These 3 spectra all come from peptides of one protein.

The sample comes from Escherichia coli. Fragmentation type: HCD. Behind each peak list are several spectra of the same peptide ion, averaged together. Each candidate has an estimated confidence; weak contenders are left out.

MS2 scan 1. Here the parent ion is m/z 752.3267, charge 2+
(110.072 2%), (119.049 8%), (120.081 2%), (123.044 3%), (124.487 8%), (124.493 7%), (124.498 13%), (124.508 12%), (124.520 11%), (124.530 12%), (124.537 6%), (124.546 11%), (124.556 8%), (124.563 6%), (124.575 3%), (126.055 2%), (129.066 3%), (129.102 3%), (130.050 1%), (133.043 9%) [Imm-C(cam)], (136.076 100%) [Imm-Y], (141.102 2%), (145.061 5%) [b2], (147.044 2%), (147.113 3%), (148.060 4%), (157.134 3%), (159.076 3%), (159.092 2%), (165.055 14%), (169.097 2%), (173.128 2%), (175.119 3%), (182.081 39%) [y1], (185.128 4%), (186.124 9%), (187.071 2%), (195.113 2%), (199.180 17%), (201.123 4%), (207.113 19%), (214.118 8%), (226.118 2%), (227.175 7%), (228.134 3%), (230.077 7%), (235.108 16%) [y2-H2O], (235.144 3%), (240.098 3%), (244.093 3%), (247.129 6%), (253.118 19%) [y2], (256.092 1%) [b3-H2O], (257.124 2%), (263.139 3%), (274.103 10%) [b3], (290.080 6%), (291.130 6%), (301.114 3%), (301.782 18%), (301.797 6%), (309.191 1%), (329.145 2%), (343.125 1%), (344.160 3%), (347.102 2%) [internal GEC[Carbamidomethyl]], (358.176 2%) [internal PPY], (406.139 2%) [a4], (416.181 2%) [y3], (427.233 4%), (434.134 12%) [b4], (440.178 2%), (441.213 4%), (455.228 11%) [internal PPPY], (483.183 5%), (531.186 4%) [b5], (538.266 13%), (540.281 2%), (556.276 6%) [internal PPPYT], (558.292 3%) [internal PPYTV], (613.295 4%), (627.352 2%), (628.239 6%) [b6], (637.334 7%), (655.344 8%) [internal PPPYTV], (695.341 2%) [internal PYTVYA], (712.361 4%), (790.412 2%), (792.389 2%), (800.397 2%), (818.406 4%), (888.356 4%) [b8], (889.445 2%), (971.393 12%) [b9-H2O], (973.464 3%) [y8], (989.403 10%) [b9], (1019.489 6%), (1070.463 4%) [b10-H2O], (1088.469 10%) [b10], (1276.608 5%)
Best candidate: SGEC[Carbamidomethyl]PPPYTVYAY - 99%

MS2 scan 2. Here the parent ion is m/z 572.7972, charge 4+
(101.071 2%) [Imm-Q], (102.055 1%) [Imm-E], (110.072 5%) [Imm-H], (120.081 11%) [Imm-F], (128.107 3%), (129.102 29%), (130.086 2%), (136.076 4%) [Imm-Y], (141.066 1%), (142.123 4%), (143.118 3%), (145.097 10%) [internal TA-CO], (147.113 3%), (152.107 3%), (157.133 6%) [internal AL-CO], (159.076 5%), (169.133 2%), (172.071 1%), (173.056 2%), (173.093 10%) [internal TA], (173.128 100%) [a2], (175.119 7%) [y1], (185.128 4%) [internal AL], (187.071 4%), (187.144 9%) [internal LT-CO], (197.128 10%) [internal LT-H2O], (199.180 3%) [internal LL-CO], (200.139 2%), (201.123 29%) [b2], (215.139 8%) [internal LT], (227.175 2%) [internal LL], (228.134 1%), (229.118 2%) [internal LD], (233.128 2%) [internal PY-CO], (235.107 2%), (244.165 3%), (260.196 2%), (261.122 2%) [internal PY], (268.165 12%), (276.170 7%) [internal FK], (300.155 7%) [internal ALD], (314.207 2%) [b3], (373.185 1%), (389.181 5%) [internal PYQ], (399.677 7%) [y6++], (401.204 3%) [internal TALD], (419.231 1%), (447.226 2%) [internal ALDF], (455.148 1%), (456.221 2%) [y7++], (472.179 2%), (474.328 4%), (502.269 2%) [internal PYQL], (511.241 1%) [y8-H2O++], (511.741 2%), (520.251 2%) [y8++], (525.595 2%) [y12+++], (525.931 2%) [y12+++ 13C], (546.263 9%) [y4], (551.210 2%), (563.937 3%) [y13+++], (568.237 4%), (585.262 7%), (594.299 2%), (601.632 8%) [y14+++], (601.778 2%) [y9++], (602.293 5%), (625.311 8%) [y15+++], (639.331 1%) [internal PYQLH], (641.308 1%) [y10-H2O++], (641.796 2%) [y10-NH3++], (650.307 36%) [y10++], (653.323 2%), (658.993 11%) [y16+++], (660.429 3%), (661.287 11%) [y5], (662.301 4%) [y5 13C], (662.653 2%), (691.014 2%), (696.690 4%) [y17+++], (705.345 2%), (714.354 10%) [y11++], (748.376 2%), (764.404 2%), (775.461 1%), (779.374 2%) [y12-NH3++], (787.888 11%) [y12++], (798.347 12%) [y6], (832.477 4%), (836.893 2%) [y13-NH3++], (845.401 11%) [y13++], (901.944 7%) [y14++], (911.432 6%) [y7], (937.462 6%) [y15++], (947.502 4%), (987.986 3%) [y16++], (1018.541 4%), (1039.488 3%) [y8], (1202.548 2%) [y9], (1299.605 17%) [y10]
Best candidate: SLLTALDFKPYQLHDQNER - 99%

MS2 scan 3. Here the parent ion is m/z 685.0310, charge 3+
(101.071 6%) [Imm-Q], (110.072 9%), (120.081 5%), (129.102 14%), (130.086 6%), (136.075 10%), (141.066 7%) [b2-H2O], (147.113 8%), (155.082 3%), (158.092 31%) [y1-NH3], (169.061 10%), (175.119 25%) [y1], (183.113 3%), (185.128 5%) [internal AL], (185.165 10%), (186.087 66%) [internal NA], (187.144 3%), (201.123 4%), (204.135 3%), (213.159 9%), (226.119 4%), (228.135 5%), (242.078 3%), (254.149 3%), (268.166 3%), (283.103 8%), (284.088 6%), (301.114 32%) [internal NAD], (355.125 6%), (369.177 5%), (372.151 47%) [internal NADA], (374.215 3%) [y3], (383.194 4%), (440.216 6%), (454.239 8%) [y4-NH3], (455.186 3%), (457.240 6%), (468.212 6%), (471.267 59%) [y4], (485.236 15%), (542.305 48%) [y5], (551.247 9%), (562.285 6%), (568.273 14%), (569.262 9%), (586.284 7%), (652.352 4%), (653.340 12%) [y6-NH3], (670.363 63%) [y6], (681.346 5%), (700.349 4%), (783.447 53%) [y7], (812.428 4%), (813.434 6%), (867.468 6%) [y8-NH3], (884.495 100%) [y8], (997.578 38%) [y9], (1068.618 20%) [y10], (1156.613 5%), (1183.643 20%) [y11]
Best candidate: SAEQLRNADALTLQAPAQR - 99%

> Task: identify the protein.
Glucose-1-phosphatase (agp, P19926).

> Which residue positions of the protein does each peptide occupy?
SGECPPPYTVYAY (98-110), SLLTALDFKPYQLHDQNER (317-335), SAEQLRNADALTLQAPAQR (365-383).

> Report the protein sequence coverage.
Of the 413 residues in the protein, the peptides cover 51, or 12%.